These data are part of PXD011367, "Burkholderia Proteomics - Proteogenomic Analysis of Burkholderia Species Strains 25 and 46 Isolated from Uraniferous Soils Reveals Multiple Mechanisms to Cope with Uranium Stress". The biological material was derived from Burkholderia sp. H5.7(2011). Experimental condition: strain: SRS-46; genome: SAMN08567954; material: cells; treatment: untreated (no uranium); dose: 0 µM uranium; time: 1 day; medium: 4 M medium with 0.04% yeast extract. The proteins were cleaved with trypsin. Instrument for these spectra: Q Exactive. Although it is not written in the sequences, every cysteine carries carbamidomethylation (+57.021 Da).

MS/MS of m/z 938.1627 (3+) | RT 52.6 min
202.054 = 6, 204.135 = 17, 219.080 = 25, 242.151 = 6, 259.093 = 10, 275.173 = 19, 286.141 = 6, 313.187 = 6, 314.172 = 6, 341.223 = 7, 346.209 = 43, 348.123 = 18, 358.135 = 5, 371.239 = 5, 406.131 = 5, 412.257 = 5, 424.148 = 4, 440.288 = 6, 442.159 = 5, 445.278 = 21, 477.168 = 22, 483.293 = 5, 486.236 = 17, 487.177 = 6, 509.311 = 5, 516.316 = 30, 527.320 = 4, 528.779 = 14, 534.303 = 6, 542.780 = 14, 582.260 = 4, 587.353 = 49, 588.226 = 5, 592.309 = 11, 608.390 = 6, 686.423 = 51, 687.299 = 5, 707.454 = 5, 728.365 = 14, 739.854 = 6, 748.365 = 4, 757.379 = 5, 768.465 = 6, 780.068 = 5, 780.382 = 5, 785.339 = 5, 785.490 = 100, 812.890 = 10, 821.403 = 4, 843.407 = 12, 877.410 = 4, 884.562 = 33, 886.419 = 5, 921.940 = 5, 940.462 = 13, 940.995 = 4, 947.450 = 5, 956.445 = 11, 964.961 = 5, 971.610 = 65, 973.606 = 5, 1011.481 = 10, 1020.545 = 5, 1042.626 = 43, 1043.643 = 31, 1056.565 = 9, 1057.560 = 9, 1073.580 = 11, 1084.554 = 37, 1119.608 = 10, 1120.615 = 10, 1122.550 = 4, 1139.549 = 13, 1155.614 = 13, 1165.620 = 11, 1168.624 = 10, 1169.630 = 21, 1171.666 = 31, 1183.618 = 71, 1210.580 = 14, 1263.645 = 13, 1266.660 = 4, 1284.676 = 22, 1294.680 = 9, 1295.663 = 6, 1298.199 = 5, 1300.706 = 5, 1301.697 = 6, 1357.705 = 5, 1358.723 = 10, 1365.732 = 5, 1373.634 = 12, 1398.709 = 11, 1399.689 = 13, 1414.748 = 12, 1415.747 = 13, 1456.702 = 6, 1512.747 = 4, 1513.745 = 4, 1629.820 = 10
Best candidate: AM[Oxidation]EEPLRQIVTNGGEEASVVVAAVAAGK
Confidence: near certain, 99%
Mods: oxidation on M2 | Intensity explained: 64% | Bonds covered: 23 of 27 | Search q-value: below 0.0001 | Observed mass: 2811.466 Da | Residues whose order the peaks leave open: A1-M2, P5-L6, A17-S18, G27-K28
Annotated peaks: 785.490: y9; 1183.618: b10; 686.423: y8; 587.353: y7; 346.209: y4; 1042.626: y12; 1084.554: b9; 884.562: y10; 1171.666: y13; 516.316: y6; 219.080: b2; 1284.676: b11; 477.168: b4; 445.278: y5; 275.173: y3; 348.123: b3; 486.236: b8++; 204.135: y2; 728.365: b13++; 542.780: b9++; 1415.747: y16 isotope; 1414.748: y16; 843.407: b7; 956.445: b18-NH3++; 1165.620: b10-H2O; 1398.709: b12; 592.309: b10++; 812.890: b15-NH3++; 1629.820: y18; 259.093: EE internal; 242.151: QI internal; 313.187: AAVA internal; 768.465: y9-NH3; 608.390: PLRQI internal; 1300.706: y14; 964.961: b18++; 406.131: M[Oxidation]EE internal; 707.454: PLRQIV internal; 358.135: NGGE internal; 1020.545: b9-CH4SO; 687.299: b6; 1266.660: b11-H2O; 748.365: b14-NH3++; 1513.745: b14 isotope; 877.410: b16-NH3++; 1512.747: b14; 821.403: b15++